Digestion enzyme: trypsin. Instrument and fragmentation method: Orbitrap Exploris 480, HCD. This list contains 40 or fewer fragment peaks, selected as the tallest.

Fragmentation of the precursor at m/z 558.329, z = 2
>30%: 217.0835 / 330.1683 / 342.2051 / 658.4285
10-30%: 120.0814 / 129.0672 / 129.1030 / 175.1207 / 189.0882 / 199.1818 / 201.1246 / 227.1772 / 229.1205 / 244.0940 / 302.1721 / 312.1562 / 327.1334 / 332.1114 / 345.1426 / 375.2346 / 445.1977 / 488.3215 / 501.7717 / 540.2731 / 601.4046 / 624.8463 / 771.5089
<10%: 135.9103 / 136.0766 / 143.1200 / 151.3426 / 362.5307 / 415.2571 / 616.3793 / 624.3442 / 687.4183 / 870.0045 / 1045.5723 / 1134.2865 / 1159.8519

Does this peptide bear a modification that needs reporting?
No reportable modification.

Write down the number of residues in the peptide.
11 residues long.

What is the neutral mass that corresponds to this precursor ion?
1114.643 Da. Working: subtract the proton mass 1.00728 from the m/z, then multiply by 2.

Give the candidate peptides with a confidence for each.
AGDTLGLLSLR (confidence 0.99)

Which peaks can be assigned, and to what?
658.43 y6, 330.17 internal-DTL, 771.51 y7, 488.32 y4, 345.14 b4, 175.12 y1, 327.13 b4-18, 601.40 y5, 129.07 b2, 312.16 internal-DTL-18, 244.09 b3, 375.23 y3

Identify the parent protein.
Small-conductance mechanosensitive channel (C3Y92_12460, A0A4V0YQZ2, Solidesulfovibrio carbinolicus), residues 50 to 60.

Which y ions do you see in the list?
y1, y3, y4, y5, y6 and y7.

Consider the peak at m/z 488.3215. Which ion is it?
mz=488.3215; ion=y4; description=the last 4 residues (LSLR), charge 1+